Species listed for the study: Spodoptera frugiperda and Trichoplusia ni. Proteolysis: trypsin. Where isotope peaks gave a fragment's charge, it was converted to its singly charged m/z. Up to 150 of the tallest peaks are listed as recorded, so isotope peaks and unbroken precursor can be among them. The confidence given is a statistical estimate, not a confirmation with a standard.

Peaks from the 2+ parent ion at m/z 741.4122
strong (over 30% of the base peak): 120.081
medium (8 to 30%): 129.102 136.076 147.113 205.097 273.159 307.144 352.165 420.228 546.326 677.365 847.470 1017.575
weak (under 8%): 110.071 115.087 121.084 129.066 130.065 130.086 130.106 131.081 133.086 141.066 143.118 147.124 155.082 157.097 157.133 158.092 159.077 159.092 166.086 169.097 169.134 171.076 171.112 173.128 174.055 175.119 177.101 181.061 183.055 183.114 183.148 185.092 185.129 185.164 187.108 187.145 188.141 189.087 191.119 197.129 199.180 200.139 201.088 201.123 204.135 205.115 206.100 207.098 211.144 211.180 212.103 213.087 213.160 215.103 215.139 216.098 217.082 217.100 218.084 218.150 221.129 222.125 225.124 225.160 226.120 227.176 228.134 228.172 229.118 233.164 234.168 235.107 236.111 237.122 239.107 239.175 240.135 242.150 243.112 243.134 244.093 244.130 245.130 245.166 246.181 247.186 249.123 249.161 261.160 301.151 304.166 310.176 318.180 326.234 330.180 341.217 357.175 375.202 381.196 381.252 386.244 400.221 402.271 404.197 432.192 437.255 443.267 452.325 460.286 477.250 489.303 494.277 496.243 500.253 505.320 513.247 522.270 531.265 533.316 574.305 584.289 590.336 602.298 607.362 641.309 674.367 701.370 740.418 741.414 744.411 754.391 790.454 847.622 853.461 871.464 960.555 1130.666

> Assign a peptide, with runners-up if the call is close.
FGFLGLGIMGSGVVK (0.99)

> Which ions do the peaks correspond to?
m/z 120.081: imm F
m/z 121.084: imm F 13C
m/z 129.102: y1-18
m/z 130.086: y1-17
m/z 130.106: y1-18 13C
m/z 143.118: internal LG-28
m/z 147.113: y1
m/z 157.097: internal GV
m/z 171.112: internal LG
m/z 177.101: a2
m/z 205.097: b2
m/z 206.100: b2 13C
m/z 226.120: internal SGV-18
m/z 228.134: internal GLG
m/z 228.172: y2-18
m/z 233.164: internal FL-28
m/z 234.168: internal FL-28 13C
m/z 244.130: internal SGV
m/z 245.130: internal IM
m/z 246.181: y2
m/z 247.186: y2 13C
m/z 261.160: internal FL
m/z 301.151: internal GSGV
m/z 318.180: internal GFL
m/z 330.180: y7-18(2+)
m/z 341.217: internal LGLG
m/z 352.165: b3
m/z 375.202: internal GFLG
m/z 402.271: y4
m/z 489.303: y5
m/z 494.277: a5
m/z 522.270: b5
m/z 546.326: y6
m/z 674.367: b7-18
m/z 677.365: y7
m/z 741.414: precursor(2+)
m/z 790.454: y8
m/z 847.470: y9
m/z 960.555: y10
m/z 1017.575: y11
m/z 1130.666: y12